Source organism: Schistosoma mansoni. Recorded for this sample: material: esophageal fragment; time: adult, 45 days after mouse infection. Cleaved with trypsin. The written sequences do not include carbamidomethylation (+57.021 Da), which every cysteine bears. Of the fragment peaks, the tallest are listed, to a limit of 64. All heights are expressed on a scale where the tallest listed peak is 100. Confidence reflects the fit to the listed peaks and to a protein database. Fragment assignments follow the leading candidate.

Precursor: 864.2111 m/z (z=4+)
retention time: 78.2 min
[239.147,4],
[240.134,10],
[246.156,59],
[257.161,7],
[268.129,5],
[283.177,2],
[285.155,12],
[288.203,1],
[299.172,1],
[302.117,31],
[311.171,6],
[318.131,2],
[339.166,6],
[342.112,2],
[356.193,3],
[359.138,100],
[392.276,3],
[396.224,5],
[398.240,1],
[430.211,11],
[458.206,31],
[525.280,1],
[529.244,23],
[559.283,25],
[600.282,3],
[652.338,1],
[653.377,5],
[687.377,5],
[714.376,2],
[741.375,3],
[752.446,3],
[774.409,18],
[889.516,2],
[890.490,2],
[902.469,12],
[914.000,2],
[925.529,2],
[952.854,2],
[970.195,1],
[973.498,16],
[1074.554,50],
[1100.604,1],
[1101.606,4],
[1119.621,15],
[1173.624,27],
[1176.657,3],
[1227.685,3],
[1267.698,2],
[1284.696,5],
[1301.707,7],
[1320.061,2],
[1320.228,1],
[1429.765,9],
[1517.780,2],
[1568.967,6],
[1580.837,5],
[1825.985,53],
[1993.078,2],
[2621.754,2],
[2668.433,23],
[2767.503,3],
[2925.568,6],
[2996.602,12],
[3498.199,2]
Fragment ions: 246.156 is y2 +AR, 559.283 is y5 +PTD, 687.377 is y6 +K, 774.409 is y7 +S, 902.469 is y8 +Q, 973.498 is y9 +A, 1074.554 is y10 +T, 1173.624 is y11 +V, 1301.707 is y12 +K, 1429.765 is y13 +Q, 1825.985 is y16 +PWL, 1119.621 is y20²⁺, 2668.433 is y24, 2767.503 is y25 +V, 2925.568 is y27 +AS, 2996.602 is y28 +A, 302.117 is b2 +(ac)-MQ, 359.138 is b3 +G, 458.206 is b4 +V, 529.244 is b5 +A, 600.282 is b6 +A, 1284.696 is y12-NH3, 342.112 is b3-NH3, 430.211 is a4, 257.161 is int. QK, 285.155 is int. QGV, 299.172 is int. GVAA, 318.131 is int. TDT, 356.193 is int. QGVA, 398.240 is int. LGNL, 525.280 is int. PWLQ, 653.377 is int. PWLQK, 752.446 is int. PWLQKV
Sequences that fit: {"(ac)-MQGVAASVTDTLGNLKPWLQKVTAQSKPTDAR": "secure"}
Modified residues: acetylation on the N-terminus
Formula: C150H249N43O48S
Monoisotopic mass: 3452.8086 Da
Error: +1.9 ppm
Bonds covered: 19 of 31
Protein match: AP complex subunit beta (A0A3Q0KED0)
Protein's organism: Schistosoma mansoni
Precursor neutral mass: 3452.815 Da
Order taken from the database: M1-Q2, T9-L12, G13-K16, P17-L19, P28-D30, A31-R32